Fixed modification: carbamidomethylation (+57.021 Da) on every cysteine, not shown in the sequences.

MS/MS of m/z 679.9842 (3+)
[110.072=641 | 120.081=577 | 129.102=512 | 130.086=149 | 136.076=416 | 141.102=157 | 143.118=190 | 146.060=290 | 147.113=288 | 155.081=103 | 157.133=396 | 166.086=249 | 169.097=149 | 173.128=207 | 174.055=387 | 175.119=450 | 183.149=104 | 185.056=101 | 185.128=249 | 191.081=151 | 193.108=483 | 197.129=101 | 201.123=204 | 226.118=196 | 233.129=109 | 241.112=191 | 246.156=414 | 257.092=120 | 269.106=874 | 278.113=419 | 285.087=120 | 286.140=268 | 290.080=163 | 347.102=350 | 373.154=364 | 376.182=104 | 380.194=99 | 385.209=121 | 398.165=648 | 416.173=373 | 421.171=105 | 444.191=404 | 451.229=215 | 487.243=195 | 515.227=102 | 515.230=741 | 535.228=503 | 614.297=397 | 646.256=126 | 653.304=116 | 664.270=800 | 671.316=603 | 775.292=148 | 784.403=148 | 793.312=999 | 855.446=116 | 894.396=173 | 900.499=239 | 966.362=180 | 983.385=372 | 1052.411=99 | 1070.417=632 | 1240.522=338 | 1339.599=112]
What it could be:
* LAPGAM[Oxidation]AAVGLSW[Trp->Kynurenin]EECEAR [low]
* LAP[Oxidation]GAMAAVGLSW[Trp->Kynurenin]EECEAR [very low]
These differ only in where the modification sits.
Measured neutral mass: 2036.931 Da
Peaks accounted for under the best match: 157.133 is a2, 175.119 is y1, 185.128 is b2, 226.118 is internal APG, 246.156 is y2, 373.154 is internal PGAM[Oxidation], 444.191 is internal PGAM[Oxidation]A, 515.227 is internal PGAM[Oxidation]AA, 535.228 is y4, 646.256 is y5-H2O, 664.270 is y5, 793.312 is y6, 966.362 is y7-NH3, 983.385 is y7, 1052.411 is y8-H2O, 1070.417 is y8, 1240.522 is y10, 1339.599 is y11

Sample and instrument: Species in the dataset: Spodoptera frugiperda and Trichoplusia ni. Experimental condition: strain: Sf21; material: cells; extract: tryptic peptides, high pH reversed-phase prefractionated; method: MaxQuant Andromeda peak list, HCD FTMS. Protease used: trypsin. Fragment peaks have been charge-reduced to 1+ wherever their charge could be determined.